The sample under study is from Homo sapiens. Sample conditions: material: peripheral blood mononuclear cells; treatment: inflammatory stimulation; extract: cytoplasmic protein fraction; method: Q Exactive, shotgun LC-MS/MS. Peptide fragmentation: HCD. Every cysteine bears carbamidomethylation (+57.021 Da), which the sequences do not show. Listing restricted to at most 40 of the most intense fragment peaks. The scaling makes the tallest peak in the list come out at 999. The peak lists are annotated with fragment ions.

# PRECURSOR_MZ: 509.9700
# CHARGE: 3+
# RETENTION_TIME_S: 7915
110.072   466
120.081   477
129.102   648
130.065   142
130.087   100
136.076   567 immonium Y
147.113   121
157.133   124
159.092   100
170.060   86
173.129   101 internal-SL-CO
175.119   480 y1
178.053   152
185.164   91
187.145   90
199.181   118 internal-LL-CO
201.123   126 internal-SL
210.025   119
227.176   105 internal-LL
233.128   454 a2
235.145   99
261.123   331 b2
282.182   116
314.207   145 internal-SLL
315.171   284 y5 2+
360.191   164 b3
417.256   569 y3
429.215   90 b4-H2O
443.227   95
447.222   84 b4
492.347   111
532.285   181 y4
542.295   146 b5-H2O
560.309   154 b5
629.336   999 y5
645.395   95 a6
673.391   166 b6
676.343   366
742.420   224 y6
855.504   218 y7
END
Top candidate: PYVSLLLLPDKNR
Posterior probability: 0.99
Modified residues: none | Theoretical neutral mass: 1526.8821 Da | Error: +4.0 ppm | Matched intensity: 62% | Bonds covered: 10 of 12 | Protein: Extended synaptotagmin-1 (ESYT1, Q9BSJ8) | Position in protein: 1008-1020 | Precursor neutral mass: 1526.888 Da | Order taken from the database: P1-Y2, K11-N12